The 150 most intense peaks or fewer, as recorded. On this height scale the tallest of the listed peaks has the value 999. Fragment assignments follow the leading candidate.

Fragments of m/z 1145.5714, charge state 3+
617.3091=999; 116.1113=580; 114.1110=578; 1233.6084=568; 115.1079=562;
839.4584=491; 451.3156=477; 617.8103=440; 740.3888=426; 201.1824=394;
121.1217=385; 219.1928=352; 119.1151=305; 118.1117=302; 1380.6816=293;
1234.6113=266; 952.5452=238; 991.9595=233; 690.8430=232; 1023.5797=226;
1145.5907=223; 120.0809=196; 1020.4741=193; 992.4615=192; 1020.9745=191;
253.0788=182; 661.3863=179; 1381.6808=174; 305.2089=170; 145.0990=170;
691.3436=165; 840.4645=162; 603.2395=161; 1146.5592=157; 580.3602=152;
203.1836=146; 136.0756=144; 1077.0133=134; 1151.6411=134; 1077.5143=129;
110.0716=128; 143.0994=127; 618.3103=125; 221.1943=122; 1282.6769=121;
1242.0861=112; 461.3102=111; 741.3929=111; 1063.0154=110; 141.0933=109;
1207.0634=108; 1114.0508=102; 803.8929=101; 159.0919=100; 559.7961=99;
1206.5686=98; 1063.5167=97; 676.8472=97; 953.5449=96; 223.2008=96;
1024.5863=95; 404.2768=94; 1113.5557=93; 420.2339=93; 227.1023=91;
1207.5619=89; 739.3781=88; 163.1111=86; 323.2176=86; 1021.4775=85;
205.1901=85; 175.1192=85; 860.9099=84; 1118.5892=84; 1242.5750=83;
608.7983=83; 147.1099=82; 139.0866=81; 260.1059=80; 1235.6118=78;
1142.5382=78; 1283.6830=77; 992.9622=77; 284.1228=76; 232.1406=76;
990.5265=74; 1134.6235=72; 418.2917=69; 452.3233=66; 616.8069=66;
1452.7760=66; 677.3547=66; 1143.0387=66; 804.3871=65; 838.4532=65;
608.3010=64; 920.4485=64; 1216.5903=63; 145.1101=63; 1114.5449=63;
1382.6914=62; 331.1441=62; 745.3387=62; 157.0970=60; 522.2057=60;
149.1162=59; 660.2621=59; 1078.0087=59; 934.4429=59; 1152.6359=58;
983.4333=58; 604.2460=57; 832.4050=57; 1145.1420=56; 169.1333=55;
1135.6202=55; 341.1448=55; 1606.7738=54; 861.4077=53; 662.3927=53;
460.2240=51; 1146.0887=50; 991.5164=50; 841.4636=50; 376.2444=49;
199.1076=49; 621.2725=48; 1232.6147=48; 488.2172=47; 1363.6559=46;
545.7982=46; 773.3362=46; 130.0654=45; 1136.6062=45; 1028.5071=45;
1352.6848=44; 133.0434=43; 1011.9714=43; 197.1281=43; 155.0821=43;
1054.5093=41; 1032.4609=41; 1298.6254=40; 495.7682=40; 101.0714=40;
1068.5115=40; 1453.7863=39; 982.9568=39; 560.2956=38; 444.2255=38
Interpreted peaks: {"451.3156": "y1", "580.3602": "y2", "740.3888": "y3", "839.4584": "y4", "420.2339": "y4++", "952.5452": "y5", "1023.5797": "y6", "1151.6411": "y7", "1282.6769": "y8", "1452.7760": "y10", "461.3102": "b1", "661.3863": "b3", "990.5265": "b7", "495.7682": "b7++", "1118.5892": "b8", "559.7961": "b8++", "1233.6084": "b9", "617.3091": "b9++", "1380.6816": "b10", "690.8430": "b10++", "739.3781": "b11++", "1606.7738": "b12", "803.8929": "b12++", "832.4050": "b13++", "860.9099": "b14++", "934.4429": "b15++", "991.9595": "b16++", "1020.4741": "b17++", "1077.0133": "b18++", "1142.5382": "b19++", "1206.5686": "b20++", "1242.0861": "b21++", "1298.6254": "b22++", "1134.6235": "y7-NH3", "1216.5903": "b9-NH3", "608.3010": "b9-H2O++", "608.7983": "b9-NH3++", "1363.6559": "b10-NH3", "982.9568": "b16-H2O++", "1068.5115": "b18-NH3++", "1352.6848": "a10", "199.1076": "internal-PE-CO", "227.1023": "internal-PE", "260.1059": "internal-MQ", "284.1228": "internal-PEG", "331.1441": "internal-MQA", "341.1448": "internal-PEGG", "444.2255": "internal-LMQA", "488.2172": "internal-QDFP", "603.2395": "internal-PEGGFD", "101.0714": "immonium Q", "133.0434": "immonium C(cam)", "114.1110": "reporter ion", "115.1079": "reporter ion", "116.1113": "reporter ion", "118.1117": "reporter ion", "119.1151": "reporter ion", "121.1217": "reporter ion", "452.3233": "y1 iso1", "560.2956": "b8++ iso1", "604.2460": "internal-PEGGFD iso1", "617.8103": "b9++ iso1", "618.3103": "b9++ iso2", "662.3927": "b3 iso1", "691.3436": "b10++ iso1", "741.3929": "y3 iso1", "840.4645": "y4 iso1", "841.4636": "y4 iso2", "861.4077": "b14++ iso1", "953.5449": "y5 iso1", "992.4615": "b16++ iso1", "992.9622": "b16++ iso2", "1020.9745": "b17++ iso1", "1021.4775": "b17++ iso2", "1024.5863": "y6 iso1", "1077.5143": "b18++ iso1", "1078.0087": "b18++ iso2", "1135.6202": "y7-NH3 iso1", "1143.0387": "b19++ iso1", "1152.6359": "y7 iso1", "1207.0634": "b20++ iso1", "1207.5619": "b20++ iso2", "1234.6113": "b9 iso1", "1235.6118": "b9 iso2", "1283.6830": "y8 iso1", "1381.6808": "b10 iso1", "1382.6914": "b10 iso2", "1453.7863": "y10 iso1"}
Candidate: [iTRAQ8plex]-RAEGGTNQDFPEGGFDGLMQAIVC[Carbamidomethyl]EK[iTRAQ8plex] (almost certain)
Elemental formula: C133[13C]14H232N40[15N]2O48S2 | Cleavages seen: 21 of 25 | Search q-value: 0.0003

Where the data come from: In terms of species, the sample is from Penaeus vannamei. Conditions of this sample: material: hepatopancreas; treatment: white spot syndrome virus infection; time: 12 h post infection. The digest was prepared with trypsin. These spectra were measured on Q Exactive HF.